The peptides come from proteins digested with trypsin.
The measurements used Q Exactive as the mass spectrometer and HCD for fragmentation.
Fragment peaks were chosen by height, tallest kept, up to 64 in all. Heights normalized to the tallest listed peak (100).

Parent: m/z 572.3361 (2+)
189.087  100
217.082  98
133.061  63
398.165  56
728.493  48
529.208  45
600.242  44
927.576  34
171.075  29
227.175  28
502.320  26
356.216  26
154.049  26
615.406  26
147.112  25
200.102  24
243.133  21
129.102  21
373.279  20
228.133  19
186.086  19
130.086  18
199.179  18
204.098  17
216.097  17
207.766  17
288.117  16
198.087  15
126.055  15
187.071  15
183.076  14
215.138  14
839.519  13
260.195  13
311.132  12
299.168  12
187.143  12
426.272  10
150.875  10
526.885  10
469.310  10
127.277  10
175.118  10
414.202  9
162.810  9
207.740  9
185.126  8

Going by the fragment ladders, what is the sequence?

Precursor m/z = 572.3361, charge = 2+, neutral mass = 1142.658 Da.

y series, reading in from the C-terminus, initial value water plus a proton (19.018):
y1 147.112: +128.094 = K
y2 260.195: +113.083 = L/I
y3 373.279: +113.084 = L/I
y4 502.320: +129.041 = E
y5 615.406: +113.086 = L/I
y6 728.493: +113.087 = L/I
y8 927.576: +199.083 = a gap (could be A + Q, in either order)
From the last y ion to the intact peptide (MH+): 216.09 = a gap (could be D + T, or E + S, in either order)

b series, read from the N-terminus, beginning at a proton (1.007):
b2 217.082: +216.075 = a gap (could be D + T, or E + S, in either order)
b3 288.117: +71.035 = A

Given the precursor mass, the b ion at 288.117 and the y ion at 728.493 break bonds that are 128.06 apart: Q

From these steps alone: [gap 216.075]AQLLELLK. L stands for leucine or isoleucine, which have the same mass.

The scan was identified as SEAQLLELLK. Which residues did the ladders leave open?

216.075 Da is SE, whose residues add up to 216.075.
Calculated mass 1142.655 Da; observed 1142.658 Da.

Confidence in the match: 0.99
Assigned peaks:
129.102 y(1)-H2O
130.086 y(1)-NH3
147.112 y(1)
189.087 a(2)
199.179 internal LL-CO
200.102 internal AQ
215.138 internal LE-CO
217.082 b(2)
227.175 internal LL
243.133 internal LE
260.195 y(2)
288.117 b(3)
356.216 internal LLE
373.279 y(3)
398.165 b(4)-H2O
426.272 internal AQLL
502.320 y(4)
615.406 y(5)
728.493 y(6)
839.519 y(7)-NH3
927.576 y(8)